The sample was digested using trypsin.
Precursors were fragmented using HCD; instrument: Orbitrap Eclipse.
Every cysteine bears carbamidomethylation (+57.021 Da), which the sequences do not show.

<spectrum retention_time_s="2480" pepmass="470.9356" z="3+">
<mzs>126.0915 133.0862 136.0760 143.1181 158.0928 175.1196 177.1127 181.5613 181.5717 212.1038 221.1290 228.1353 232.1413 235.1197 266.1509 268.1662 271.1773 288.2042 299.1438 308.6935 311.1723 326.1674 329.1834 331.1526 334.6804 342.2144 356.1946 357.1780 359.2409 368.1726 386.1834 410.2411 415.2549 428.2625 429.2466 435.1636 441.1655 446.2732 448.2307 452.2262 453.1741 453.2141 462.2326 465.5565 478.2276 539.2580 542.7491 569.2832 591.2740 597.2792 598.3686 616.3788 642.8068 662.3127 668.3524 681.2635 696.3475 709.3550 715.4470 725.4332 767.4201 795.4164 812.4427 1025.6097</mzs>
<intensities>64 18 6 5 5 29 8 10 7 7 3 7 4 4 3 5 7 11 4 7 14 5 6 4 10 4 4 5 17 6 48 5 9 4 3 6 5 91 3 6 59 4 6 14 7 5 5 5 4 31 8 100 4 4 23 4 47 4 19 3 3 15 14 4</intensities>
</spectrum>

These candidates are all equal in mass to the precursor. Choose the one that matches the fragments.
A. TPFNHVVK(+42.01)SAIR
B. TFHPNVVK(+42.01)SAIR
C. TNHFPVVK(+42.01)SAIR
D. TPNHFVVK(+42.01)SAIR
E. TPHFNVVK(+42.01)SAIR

Chosen: B (TFHPNVVK(+42.01)SAIR).

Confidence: secure, 99%
Fragment assignments: 175.1196 y1+, 288.2042 y2+, 359.2409 y3+, 446.2732 y4+, 616.3788 y5+, 308.6935 y5++, 715.4470 y6+, 1025.6097 y9+, 386.1834 b3+, 597.2792 b5+, 299.1438 b5++, 696.3475 b6+, 795.4164 b7+, 158.0928 y1-NH3+, 271.1773 y2-NH3+, 342.2144 y3-NH3+, 428.2625 y4-H2O+, 429.2466 y4-NH3+, 598.3686 y5-H2O+, 368.1726 b3-H2O+, 221.1290 a2+, 569.2832 a5+, 668.3524 a6+, 767.4201 a7+, 212.1038 int. PN, 235.1197 int. HP, 311.1723 int. PNV, 329.1834 int. K(+42.01)SA, 410.2411 int. PNVV, 448.2307 int. HPNV, 126.0915 imm. K(ac)-NH3, 143.1181 imm. K(ac)